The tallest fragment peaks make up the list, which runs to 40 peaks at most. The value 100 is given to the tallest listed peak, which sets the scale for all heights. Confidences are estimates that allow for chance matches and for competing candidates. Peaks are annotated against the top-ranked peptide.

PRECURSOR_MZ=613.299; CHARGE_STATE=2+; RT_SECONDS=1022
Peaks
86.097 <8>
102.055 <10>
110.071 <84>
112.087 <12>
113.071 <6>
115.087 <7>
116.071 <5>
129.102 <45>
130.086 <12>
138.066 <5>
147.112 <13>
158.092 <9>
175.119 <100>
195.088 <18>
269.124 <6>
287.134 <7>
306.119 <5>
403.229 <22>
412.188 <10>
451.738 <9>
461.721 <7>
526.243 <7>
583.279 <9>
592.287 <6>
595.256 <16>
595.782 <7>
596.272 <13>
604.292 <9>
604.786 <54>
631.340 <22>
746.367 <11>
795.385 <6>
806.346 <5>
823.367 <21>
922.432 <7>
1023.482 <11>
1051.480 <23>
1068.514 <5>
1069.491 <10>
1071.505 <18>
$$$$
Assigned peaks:
102.055,E immonium
110.071,H immonium
112.087,R-NH3 immonium
158.092,y1-NH3
175.119,y1
195.088,b2
287.134,y2-NH3
306.119,b3-H2O
403.229,y3
412.188,b7 2+
451.738,y7 2+
461.721,b8 2+
526.243,b9 2+
595.256,b5
604.292,p-H2O 2+
604.786,p-NH3 2+
631.340,y5
746.367,y6
806.346,b7-NH3
823.367,b7
922.432,b8
1023.482,a9
1051.480,b9
1071.505,y9-NH3
Best hit: HGERDVEVER, 99%
Modified residues: none
Monoisotopic mass: 1224.5847 Da
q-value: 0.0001
Species: Homo sapiens
Precursor neutral mass: 1224.583 Da
Residues whose order the peaks leave open: H1-G2, V6-E7

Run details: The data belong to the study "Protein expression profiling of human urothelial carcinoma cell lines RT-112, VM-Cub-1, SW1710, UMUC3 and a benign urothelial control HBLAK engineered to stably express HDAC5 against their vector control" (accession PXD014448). The sample material stems from Homo sapiens. Experimental condition: strain: HBLAK; material: cultured cells; genotype: empty vector control; health: benign urothelial; medium: CnT-Prime epithelial culture medium. Peptides were produced with trypsin as the protease. Run on Q Exactive, fragmented with HCD.